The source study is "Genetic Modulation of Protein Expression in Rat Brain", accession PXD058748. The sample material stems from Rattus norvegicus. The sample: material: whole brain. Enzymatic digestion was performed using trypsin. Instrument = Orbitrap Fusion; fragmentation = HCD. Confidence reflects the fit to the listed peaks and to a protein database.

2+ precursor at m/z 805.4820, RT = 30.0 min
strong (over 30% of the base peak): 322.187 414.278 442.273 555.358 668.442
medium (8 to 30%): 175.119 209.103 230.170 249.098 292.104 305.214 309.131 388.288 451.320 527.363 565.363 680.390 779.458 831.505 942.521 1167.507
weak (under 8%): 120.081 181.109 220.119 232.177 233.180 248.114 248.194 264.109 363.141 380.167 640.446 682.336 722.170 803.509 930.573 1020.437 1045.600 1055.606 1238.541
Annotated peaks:
* 451.320 = y1
* 565.363 = y2
* 680.390 = y3
* 779.458 = y4
* 942.521 = y5
* 1055.606 = y6
* 442.273 = b1
* 555.358 = b2
* 668.442 = b3
* 831.505 = b4
* 930.573 = b5
* 1045.600 = b6
* 414.278 = a1
* 527.363 = a2
* 640.446 = a3
* 803.509 = a4
* 305.214 = whole tag
Likeliest peptide: (+304.21)-HIIYVDNK(+304.21)
Confidence: very high
Modified residues: a TMTpro tag on the N-terminus and a TMTpro tag on K8 | Bond coverage: 7 of 7 | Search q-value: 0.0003 | Stretches of unproven order: none